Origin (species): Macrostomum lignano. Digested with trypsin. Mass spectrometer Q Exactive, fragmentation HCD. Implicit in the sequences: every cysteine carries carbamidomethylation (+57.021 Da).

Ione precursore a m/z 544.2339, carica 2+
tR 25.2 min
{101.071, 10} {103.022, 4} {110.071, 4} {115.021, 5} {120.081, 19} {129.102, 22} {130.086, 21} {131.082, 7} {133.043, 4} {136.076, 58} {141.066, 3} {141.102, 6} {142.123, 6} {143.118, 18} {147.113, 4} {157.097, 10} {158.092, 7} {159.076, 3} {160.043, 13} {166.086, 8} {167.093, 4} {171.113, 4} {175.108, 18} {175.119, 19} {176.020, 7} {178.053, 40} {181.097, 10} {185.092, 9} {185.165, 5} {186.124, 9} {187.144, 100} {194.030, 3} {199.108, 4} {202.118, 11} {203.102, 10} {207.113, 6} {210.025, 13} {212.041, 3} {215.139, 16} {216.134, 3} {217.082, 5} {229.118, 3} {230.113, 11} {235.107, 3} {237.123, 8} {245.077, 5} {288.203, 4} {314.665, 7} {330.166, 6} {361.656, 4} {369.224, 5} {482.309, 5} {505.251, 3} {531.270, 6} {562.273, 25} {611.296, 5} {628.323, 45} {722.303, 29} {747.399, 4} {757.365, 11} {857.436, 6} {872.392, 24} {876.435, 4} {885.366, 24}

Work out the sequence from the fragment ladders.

Taking the precursor at m/z 544.2339 with its charge of 2+, we get a neutral mass of 1086.453 Da.

y fragments, read from the C-terminus, starting with one water and one proton (19.018):
y1 175.119: +156.101 = R
y(n) 505.251: +330.132 = an open gap
y(n) 562.273: +57.022 = G
y(n) 722.303: +160.030 = C(+57.02)
y(n) 885.366: +163.063 = Y
Going from the last y ion to the whole peptide (MH+): 202.09 = possibly A + M, or T + T (order not shown)

Sequence with mass gaps: [202.09]YCG[330.132]R.

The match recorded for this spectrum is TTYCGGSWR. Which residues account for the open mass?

Gap 202.09 -> TT (202.095)
Gap 330.132 -> GSW (330.133)
Total: 1086.455 Da calculated, 1086.453 Da from the precursor.

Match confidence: 99%
Annotation: 133.043 [Imm-C(cam)], 136.076 [Imm-Y], 158.092 [y1-NH3], 175.108 [a2], 175.119 [y1], 185.092 [b2-H2O], 203.102 [b2], 361.656 [y6^2], 505.251 [y4], 562.273 [y5], 722.303 [y6], 885.366 [y7]
Further peaks fit a co-eluting peptide: TIDEPPCVR (2+), giving 215.139 [b2], 330.166 [b3], 531.270 [y4], 628.323 [y5], 757.365 [y6], 872.392 [y7]